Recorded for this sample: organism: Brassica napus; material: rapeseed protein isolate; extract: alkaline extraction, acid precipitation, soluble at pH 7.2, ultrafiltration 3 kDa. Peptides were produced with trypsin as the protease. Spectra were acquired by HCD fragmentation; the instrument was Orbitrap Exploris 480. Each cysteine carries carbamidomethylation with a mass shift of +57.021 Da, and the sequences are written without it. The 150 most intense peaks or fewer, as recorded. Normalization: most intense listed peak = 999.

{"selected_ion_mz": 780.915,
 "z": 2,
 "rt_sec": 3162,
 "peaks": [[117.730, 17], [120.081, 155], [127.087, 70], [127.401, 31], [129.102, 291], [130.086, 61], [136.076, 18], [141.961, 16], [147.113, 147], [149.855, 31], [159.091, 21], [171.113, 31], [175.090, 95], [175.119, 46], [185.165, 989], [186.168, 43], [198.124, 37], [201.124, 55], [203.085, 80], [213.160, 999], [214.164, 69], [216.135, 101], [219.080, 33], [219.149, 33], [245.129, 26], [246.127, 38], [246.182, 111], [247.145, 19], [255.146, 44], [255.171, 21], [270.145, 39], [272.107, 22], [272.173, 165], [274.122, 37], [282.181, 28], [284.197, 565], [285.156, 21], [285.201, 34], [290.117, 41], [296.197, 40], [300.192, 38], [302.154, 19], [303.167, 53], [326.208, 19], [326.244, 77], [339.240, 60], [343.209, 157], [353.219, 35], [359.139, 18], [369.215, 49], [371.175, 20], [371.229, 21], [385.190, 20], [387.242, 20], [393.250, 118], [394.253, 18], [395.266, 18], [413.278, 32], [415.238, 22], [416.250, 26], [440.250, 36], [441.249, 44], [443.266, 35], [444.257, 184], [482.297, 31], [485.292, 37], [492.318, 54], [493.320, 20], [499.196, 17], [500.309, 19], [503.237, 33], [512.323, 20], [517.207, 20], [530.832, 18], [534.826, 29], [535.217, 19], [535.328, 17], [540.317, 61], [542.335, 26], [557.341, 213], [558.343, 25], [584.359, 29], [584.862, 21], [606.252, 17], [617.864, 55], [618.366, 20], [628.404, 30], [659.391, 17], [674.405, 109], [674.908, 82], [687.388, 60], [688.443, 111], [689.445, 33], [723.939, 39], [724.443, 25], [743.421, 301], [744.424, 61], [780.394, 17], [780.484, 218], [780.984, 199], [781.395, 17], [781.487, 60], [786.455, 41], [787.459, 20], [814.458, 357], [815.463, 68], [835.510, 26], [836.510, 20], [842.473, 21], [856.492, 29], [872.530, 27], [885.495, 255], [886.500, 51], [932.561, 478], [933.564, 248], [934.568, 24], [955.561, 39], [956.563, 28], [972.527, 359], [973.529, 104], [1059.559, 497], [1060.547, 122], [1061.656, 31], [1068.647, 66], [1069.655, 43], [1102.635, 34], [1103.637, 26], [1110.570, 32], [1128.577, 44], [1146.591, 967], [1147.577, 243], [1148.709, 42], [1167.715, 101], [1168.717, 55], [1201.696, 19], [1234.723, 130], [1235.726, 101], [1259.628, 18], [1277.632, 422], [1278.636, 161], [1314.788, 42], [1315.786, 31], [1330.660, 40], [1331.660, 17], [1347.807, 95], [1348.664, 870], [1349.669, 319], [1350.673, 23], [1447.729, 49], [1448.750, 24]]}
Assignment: IVAMSSSAAWLTAPR
P(correct): 99%
Other possibilities: n/a
Mods: none; Calculated monoisotopic mass: 1559.8130 Da; Bond coverage: 14 of 14; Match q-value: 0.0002; Stretches of unproven order: none
Peak assignments: 213.160: b2; 185.165: a2; 1146.591: y11; 1348.664: y13; 284.197: b3; 1059.559: y10; 1277.632: y12; 972.527: y9; 814.458: y7; 1349.669: y13+i; 743.421: y6; 885.495: y8; 557.341: y5; 444.257: y4; 272.173: y2; 1278.636: y12+i; 343.209: y3; 973.529: y9+i; 175.090: internal-AM-28; 203.085: internal-AM; 214.164: b2+i; 815.463: y7+i; 744.424: y6+i; 540.317: y5-17; 886.500: y8+i; 1447.729: y14; 175.119: y1; 255.146: y2-17; 1128.577: y11-18; 186.168: a2+i; 290.117: internal-AMS; 1330.660: y13-18; 270.145: internal-TAP; 285.201: b3+i; 219.080: internal-MS; 171.113: internal-VA; 558.343: y5+i; 1350.673: y13+2i; 415.238: b4; 272.107: internal-AMS-18; 159.091: Imm-W; 387.242: a4; 302.154: internal-VAM; 1259.628: y12-18; 1331.660: y13-18+i
Probable second peptide in the scan: LVLSSKPFPVVFVK, 2+, precursor 780.48. Ions: 147.113: y1; 246.182: y2; 326.244: b3; 393.250: y3; 413.278: b4; 492.318: y4; 500.309: b5; 628.404: b6; 688.443: y6; 835.510: y7; 872.530: b8; 932.561: y8; 1068.647: b10; 1167.715: b11; 1234.723: y11; 1314.788: b12; 1347.807: y12